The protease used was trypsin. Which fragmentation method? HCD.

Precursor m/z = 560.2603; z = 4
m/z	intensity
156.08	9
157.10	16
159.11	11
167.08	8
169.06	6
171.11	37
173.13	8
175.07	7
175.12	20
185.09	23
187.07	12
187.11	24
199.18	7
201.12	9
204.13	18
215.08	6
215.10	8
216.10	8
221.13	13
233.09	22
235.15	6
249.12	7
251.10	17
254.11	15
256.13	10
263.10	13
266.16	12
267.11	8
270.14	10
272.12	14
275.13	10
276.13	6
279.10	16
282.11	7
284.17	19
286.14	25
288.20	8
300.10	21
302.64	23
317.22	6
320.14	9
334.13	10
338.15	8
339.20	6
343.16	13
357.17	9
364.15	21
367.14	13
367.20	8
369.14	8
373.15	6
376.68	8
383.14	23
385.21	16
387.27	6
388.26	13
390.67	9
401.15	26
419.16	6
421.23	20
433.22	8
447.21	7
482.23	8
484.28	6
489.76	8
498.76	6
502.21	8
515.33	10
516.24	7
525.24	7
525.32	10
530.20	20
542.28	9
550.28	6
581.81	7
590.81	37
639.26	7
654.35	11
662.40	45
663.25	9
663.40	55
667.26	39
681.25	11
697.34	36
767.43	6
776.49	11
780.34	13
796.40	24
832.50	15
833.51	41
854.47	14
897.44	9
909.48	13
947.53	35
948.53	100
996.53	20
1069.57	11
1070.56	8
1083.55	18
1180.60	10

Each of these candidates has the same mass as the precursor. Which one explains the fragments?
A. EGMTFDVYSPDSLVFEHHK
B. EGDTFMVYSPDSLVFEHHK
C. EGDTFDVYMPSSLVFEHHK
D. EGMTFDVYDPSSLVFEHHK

It's D: EGMTFDVYDPSSLVFEHHK. Tally of matched b and y ions: 12 for A, 11 for B, 13 for C and 16 for D.

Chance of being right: 0.99
Peak annotations: 284.17 is y2; 421.23 is y3; 550.28 is y4; 697.34 is y5; 796.40 is y6; 909.48 is y7; 996.53 is y8; 498.76 is y8++; 1083.55 is y9; 542.28 is y9++; 1180.60 is y10; 590.81 is y10++; 187.07 is b2; 419.16 is b4; 681.25 is b6; 780.34 is b7; 266.16 is y2-H2O; 489.76 is y8-H2O++; 581.81 is y10-H2O++; 169.06 is b2-H2O; 300.10 is b3-H2O; 401.15 is b4-H2O; 663.25 is b6-H2O; 254.11 is int(PSS-H2O); 272.12 is int(PSS); 364.15 is int(TFD); 385.21 is int(PSSL); 484.28 is int(PSSLV)
Looks chimeric with: AVDGIFQVLR, charge 2, m/z 559.32; its peaks: 171.11 is b2; 175.12 is y1; 286.14 is b3; 288.20 is y2; 343.16 is b4; 387.27 is y3; 515.33 is y4; 662.40 is y5; 947.53 is y8